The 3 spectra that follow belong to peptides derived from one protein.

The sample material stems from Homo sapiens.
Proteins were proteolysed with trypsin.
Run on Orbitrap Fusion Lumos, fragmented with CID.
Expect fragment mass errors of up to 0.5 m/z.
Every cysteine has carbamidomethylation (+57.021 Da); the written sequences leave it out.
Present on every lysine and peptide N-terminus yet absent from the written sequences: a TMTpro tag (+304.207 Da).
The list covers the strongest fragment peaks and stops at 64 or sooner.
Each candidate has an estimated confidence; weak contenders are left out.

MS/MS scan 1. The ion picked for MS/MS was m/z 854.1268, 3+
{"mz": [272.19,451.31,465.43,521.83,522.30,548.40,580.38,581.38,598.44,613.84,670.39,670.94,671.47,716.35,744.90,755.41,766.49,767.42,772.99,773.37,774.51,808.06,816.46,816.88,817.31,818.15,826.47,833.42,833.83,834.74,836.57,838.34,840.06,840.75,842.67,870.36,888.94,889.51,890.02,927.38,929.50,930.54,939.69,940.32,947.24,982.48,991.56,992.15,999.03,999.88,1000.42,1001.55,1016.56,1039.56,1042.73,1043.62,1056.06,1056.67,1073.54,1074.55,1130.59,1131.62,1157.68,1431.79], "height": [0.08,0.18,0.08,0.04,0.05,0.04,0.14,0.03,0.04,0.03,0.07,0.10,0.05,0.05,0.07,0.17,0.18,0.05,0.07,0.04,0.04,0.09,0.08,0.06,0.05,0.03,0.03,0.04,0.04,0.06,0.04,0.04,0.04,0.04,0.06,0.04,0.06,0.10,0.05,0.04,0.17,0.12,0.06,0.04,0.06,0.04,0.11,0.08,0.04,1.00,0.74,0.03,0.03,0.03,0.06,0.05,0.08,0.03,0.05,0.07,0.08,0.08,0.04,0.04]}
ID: GAGVNLILDCIGGSYWEK (confidence 99%)
Ion assignments: 451.31 (y1); 766.49 (y3); 580.38 (y2); 1130.59 (y7); 772.99 (b13 2+); 1042.73 (b8); 888.94 (b15-H2O 2+); 1073.54 (y6); 767.42 (y3 M+1); 1043.62 (b8 M+1); 1157.68 (b9); 581.38 (y2 M+1); 1016.56 (y5)

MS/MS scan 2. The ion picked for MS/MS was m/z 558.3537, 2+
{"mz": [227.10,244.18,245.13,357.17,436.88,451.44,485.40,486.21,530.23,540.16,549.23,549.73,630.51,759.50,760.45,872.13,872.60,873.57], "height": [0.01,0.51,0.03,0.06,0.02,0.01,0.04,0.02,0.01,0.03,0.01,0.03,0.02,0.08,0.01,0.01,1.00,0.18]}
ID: IVLELPQ (confidence 98%)
Ion assignments: 872.60 (b5); 244.18 (y2); 873.57 (b5 M+1); 759.50 (b4); 357.17 (y3); 630.51 (b3); 760.45 (b4 M+1)

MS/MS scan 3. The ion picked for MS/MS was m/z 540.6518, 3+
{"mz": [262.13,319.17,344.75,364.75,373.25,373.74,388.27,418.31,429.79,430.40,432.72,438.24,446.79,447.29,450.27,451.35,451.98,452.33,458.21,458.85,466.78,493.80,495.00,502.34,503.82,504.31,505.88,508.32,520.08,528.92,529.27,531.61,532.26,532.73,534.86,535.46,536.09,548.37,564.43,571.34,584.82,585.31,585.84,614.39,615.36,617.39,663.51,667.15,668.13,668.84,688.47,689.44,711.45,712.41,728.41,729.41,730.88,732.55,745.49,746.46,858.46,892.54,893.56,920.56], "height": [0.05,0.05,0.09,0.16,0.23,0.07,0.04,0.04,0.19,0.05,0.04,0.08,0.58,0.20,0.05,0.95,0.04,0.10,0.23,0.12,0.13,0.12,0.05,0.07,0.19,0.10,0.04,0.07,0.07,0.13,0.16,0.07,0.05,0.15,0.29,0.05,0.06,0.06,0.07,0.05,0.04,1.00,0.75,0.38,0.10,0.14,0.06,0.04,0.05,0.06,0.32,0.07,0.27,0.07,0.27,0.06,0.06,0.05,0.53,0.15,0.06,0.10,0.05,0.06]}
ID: LGAAAGFNYK (confidence 99%)
Ion assignments: 585.31 (b9 2+); 451.35 (y1); 446.79 (b7 2+); 745.49 (b6); 614.39 (y2); 688.47 (b5); 534.86 (p-H2O 3+); 711.45 (y3-NH3); 728.41 (y3); 373.25 (b6 2+); 503.82 (b8 2+); 746.46 (b6 M+1); 617.39 (b4); 466.78 (y5 2+); 892.54 (b7); 615.36 (y2 M+1); 344.75 (b5 2+); 712.41 (y3-NH3 M+1); 689.44 (b5 M+1); 502.34 (y6 2+); 858.46 (y4-NH3); 729.41 (y3 M+1); 893.56 (b7 M+1); 418.31 (b1)

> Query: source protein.
Quinone oxidoreductase PIG3 (TP53I3, Q53FA7).

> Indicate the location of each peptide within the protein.
LGAAAGFNYK (184-193), GAGVNLILDCIGGSYWEK (207-224), IVLELPQ (326-332).

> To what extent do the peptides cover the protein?
35 of 332 amino acid residues (11%).